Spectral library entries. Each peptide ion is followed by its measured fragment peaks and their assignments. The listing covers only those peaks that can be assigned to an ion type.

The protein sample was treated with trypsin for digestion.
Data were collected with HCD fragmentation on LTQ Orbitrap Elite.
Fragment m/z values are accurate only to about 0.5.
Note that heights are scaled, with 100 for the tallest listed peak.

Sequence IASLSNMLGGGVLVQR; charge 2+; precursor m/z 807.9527
157.06 10 a2 or y1-H2O
175.10 9 y1
185.14 15 b2
254.11 16 b3-H2O
272.11 13 b3
303.24 16 y2
385.15 10 b4 or y3-NH3
402.26 15 y3
515.31 14 y4
569.34 9 b6-NH3
671.47 10 y6
717.33 9 b7
728.50 22 y7
785.45 100 y8
786.45 30 y8 isotope
898.64 64 y9
899.53 16 y9 isotope
1029.61 29 y10
1030.68 13 y10 isotope
1143.77 27 y11
1144.68 10 y11 isotope
1213.67 9 b13
1230.71 43 y12
1231.74 20 y12 isotope
1430.78 8 y14
Assignment confidence: near certain

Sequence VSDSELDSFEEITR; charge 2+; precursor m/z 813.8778
159.11 18 a2
175.16 15 y1
276.18 20 y2
284.18 19 b3-H2O
389.23 20 b4 or y3
500.15 12 b5-H2O
518.26 37 b5 or y4
647.39 22 y5
648.31 12 y5 isotope
794.38 21 y6
795.51 12 y6 isotope
881.47 59 y7
882.45 24 y7 isotope
996.52 100 y8
997.52 43 y8 isotope
1109.54 67 y9
1110.51 44 y9 isotope
1220.66 13 y10-H2O
1238.58 13 b11 or y10
1325.72 22 y11
1440.72 14 y12
1441.75 11 y12 isotope
1527.68 16 y13
1528.79 11 y13 isotope
Assignment confidence: near certain

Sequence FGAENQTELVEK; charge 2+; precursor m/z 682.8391
129.10 35 y1-H2O
147.14 42 y1
177.12 21 a2
205.09 97 b2
276.10 100 y2 or b3
375.28 42 y3
488.46 47 y4
519.26 18 b5
617.37 46 y5
630.21 22 b6-NH3
718.43 60 y6
829.49 17 y7-NH3
846.49 32 y7
960.57 76 y8
961.60 31 y8 isotope
1089.67 34 y9
1090.63 26 y9 isotope
1160.65 23 y10
1217.69 25 y11
1218.65 18 b11
Assignment confidence: near certain